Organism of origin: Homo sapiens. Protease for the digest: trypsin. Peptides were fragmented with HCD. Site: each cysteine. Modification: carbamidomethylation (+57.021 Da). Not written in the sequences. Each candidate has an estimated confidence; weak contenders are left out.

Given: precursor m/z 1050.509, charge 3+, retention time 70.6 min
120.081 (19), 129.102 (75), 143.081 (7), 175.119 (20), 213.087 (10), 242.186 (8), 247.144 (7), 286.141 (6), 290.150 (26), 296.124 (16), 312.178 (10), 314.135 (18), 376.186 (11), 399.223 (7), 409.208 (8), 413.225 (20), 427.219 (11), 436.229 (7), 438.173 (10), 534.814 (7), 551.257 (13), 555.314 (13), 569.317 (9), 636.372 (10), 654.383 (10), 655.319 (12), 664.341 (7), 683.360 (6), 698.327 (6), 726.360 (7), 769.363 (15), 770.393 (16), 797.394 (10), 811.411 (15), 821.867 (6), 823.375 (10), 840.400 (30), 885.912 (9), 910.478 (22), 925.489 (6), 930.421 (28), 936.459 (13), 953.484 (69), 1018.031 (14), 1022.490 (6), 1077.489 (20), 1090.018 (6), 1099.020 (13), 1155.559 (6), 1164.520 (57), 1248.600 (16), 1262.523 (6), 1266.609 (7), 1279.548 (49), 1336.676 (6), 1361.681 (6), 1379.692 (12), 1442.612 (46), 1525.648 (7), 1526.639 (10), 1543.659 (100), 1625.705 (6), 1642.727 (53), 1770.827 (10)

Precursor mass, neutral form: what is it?
Applying (m/z − 1.00728) × 3 yields 3148.505 Da.

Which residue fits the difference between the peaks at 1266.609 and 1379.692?
The peaks are 113.083 apart, matching leucine or isoleucine (L/I) with residue mass 113.084.

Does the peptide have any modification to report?
Yes. Reportable: carbamylation on the N-terminus.

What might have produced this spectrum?
[Carbamyl]-VFLDHNALPDTLKVTYDSFCSNGVTHR
Estimated confidence: confident, 99%
Other candidates: -

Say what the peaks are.
y1 +R at 175.119, y2 +H at 312.178, y3 +T at 413.225, y5 +GV at 569.317, y6 +N at 683.360, y7 +S at 770.393, y8 +C at 930.421, y9 +F at 1077.489, y10 +S at 1164.520, y11 +D at 1279.548, y12 +Y at 1442.612, y13 +T at 1543.659, y14 +V at 1642.727, y14^2 at 821.867, y15 +K at 1770.827, y15^2 at 885.912, y19^2 at 1099.020, y20^2 +L at 1155.559, b1 +[Carbamyl]-V at 143.081, b2 +F at 290.150, b5 +LDH at 655.319, b6 +N at 769.363, b7 +A at 840.400, b8 +L at 953.484, b11 +PDT at 1266.609, b12 +L at 1379.692, y11-NH3 at 1262.523, y13-H2O at 1525.648, y13-NH3 at 1526.639, y14-NH3 at 1625.705, y19-H2O^2 at 1090.018, b7-NH3 at 823.375, b8-NH3 at 936.459, b11-H2O at 1248.600, b12-H2O at 1361.681, a8 at 925.489, int PD at 213.087, int LK at 242.186, int PDT-H2O at 296.124, int PDT at 314.135, int FLD at 376.186, int LPDT at 427.219, int HNAL at 436.229, int DHNA at 438.173, int PDTLK at 555.314, int PDTLKV at 654.383, Imm-F at 120.081